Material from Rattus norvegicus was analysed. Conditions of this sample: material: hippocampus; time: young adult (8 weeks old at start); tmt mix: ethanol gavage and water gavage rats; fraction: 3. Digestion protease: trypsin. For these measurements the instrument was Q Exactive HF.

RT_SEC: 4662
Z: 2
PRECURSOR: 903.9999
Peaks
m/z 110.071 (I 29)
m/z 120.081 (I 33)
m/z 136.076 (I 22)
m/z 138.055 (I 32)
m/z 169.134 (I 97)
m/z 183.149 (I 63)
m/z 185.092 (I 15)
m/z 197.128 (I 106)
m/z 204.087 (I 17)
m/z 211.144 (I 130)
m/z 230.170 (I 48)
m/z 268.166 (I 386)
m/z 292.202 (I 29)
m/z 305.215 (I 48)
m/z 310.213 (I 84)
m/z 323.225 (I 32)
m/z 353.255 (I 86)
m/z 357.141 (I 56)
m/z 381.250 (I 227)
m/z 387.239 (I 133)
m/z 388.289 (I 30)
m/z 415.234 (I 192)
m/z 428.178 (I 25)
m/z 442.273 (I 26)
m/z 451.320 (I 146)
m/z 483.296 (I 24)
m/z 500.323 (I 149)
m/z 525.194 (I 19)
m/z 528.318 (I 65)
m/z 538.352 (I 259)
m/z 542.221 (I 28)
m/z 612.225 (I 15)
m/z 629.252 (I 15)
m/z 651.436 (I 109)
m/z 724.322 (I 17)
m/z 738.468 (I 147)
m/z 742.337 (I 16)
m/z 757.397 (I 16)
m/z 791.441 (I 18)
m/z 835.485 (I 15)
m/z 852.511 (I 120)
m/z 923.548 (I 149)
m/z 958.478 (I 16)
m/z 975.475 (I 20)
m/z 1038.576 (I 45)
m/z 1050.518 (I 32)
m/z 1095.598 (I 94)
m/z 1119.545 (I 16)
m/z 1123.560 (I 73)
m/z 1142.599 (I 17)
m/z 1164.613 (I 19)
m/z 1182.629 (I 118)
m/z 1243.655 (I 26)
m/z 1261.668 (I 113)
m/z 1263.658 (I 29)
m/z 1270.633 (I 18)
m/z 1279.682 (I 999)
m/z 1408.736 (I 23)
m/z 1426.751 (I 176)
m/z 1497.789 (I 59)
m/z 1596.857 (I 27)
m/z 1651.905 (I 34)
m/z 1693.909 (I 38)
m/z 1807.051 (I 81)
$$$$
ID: IPVAFPSGDANSLSK(tmtpro)
Match probability: 0.99
Modifications: a TMTpro tag on K15; Formula: C75[13C]7H132N18[15N]2O25; Theoretical neutral mass: 1805.9848 Da; Mass error: +0.2 ppm; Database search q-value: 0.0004; Stretches of unproven order: none
Peak labels: 120.081: imm. F, 169.134: int(PV-CO), 183.149: a2+, 185.092: int(PS), 197.128: int(PV), 211.144: b2+, 268.166: int(PVA), 292.202: b3-H2O+, 305.215: cleaved tag, 310.213: b3+, 353.255: a4+, 357.141: int(PSGD), 381.250: b4+, 415.234: int(PVAF), 428.178: int(PSGDA), 451.320: y1+, 500.323: a5+, 528.318: b5+, 538.352: y2+, 542.221: int(PSGDAN), 651.436: y3+, 738.468: y4+, 835.485: y5-NH3+, 852.511: y5+, 923.548: y6+, 1038.576: y7+, 1095.598: y8+, 1164.613: y9-H2O+, 1182.629: y9+, 1261.668: y10-H2O+, 1279.682: y10+, 1408.736: y11-H2O+, 1426.751: y11+, 1497.789: y12+, 1596.857: y13+, 1693.909: y14+